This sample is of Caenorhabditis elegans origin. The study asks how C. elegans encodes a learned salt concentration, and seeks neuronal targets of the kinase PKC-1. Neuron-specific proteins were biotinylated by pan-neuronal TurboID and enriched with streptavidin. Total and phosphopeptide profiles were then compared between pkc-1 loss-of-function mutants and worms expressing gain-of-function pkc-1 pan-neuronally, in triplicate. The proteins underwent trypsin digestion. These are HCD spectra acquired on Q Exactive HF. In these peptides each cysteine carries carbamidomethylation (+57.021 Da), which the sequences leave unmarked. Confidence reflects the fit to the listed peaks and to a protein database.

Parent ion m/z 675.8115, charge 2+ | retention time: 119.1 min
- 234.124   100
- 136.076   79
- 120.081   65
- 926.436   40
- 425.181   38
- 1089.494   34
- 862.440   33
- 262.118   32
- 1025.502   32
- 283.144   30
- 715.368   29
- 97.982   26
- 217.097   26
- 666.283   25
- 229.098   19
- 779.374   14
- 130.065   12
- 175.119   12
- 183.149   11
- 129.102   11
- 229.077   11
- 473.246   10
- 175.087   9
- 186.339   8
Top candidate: NFYFLEM[Oxidation]NTR 99%
Monoisotopic mass: 1349.6074 Da | Backbone bonds with an ion: 5 of 9 | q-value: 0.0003 | Taxon: Caenorhabditis elegans | Precursor neutral mass: 1349.608 Da | Order not shown by the fragments: N1-F2, E6-T9
Matched peaks:
120.08,immonium F
136.08,immonium Y
175.12,y1
234.12,a2
262.12,b2
425.18,b3
473.25,y4-CH4SO
666.28,y5
715.37,y6-CH4SO
779.37,y6
862.44,y7-CH4SO
926.44,y7
1025.50,y8-CH4SO
1089.49,y8